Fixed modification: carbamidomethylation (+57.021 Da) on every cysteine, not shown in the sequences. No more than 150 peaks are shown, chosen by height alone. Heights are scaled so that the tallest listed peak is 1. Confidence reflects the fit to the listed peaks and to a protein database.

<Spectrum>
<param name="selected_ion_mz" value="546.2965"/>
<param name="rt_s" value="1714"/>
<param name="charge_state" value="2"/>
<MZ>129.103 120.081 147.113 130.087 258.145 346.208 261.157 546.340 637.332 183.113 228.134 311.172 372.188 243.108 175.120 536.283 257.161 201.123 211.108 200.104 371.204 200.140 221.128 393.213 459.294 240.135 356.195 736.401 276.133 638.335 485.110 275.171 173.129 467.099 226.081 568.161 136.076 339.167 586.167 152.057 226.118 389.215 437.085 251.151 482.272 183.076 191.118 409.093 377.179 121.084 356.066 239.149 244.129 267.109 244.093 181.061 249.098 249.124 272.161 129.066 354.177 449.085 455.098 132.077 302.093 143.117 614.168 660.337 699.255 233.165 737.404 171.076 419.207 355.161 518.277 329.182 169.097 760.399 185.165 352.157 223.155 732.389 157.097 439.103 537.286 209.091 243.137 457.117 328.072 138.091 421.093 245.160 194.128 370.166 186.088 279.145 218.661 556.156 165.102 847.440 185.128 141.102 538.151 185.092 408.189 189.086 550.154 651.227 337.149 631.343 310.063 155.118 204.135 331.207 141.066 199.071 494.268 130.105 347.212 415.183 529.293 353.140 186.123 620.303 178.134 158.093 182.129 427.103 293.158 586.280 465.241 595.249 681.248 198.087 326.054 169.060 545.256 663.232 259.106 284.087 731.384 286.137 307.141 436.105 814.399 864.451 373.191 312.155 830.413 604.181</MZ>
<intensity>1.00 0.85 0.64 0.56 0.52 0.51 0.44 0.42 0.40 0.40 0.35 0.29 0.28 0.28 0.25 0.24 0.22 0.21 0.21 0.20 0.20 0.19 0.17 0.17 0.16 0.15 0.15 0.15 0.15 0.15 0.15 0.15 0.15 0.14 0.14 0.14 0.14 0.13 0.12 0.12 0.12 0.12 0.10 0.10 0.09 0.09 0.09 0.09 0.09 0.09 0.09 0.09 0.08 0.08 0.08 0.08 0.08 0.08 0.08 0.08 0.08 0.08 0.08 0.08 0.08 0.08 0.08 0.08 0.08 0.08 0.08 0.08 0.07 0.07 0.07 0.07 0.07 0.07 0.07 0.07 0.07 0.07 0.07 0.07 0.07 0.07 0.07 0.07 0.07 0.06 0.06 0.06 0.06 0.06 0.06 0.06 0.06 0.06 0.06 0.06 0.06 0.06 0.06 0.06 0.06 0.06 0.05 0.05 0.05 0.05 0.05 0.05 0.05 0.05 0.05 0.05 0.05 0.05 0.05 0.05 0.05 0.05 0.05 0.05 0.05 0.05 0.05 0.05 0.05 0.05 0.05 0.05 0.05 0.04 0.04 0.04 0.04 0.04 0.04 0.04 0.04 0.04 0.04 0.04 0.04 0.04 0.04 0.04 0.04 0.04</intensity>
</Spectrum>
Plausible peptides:
  LNQVTFQNK | very strong, 99%
Modifications: none; Chemical formula: C48H78N14O15; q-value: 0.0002; Measured neutral mass: 1090.578 Da; Residues whose order the peaks leave open: L1-N2
Assigned peaks:
  147.113 y1
  261.157 y2
  389.215 y3
  536.283 y4
  637.332 y5
  736.401 y6
  228.134 b2
  356.195 b3
  129.103 y1-H2O
  130.087 y1-NH3
  244.129 y2-NH3
  371.204 y3-H2O
  372.188 y3-NH3
  518.277 y4-H2O
  620.303 y5-NH3
  847.440 y7-NH3
  211.108 b2-NH3
  339.167 b3-NH3
  200.140 a2
  311.172 QVT-H2O internal
  329.182 QVT internal
  120.081 imm. F
  121.084 imm. F 13C
  130.105 y1-H2O 13C
  373.191 y3-NH3 13C
  537.286 y4 13C
  638.335 y5 13C
  737.404 y6 13C

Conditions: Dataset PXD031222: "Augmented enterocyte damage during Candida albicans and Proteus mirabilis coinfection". The study covers Candida albicans and Proteus mirabilis HI4320. Sample details: strain: HI4320; medium: KBM cell culture medium; treatment: none (unconditioned medium); time: 5 h. Digestion protease: trypsin. MS/MS acquired on Q Exactive HF.